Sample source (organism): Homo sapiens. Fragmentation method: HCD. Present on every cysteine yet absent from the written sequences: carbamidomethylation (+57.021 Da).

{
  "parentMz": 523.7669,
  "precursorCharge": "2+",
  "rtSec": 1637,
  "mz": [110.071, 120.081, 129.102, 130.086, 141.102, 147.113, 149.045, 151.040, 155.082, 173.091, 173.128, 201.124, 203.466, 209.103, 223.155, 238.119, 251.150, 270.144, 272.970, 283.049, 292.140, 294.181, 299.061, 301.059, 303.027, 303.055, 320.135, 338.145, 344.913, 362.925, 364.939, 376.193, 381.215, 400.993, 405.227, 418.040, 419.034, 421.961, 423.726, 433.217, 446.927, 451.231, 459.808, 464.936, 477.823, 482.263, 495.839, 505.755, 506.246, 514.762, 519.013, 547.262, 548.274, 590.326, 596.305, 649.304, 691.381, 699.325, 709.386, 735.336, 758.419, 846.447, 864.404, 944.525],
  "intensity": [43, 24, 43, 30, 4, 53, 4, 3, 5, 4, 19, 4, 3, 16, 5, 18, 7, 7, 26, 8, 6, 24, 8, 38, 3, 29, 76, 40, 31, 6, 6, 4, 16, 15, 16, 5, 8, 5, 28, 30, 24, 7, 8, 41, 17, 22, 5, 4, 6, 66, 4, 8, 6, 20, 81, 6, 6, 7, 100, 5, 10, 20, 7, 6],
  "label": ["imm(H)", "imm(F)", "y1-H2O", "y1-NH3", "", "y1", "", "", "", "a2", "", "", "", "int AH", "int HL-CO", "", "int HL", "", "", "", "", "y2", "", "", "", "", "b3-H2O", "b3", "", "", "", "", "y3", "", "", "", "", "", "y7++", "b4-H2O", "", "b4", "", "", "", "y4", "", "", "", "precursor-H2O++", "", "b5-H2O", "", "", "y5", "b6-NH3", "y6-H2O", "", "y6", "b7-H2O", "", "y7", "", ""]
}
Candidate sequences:
* EAHLNTSFK	99%
Modified residues: none | Theoretical neutral mass: 1045.5193 Da | Precursor error: -0.0 ppm | Backbone bonds with an ion: 7 of 8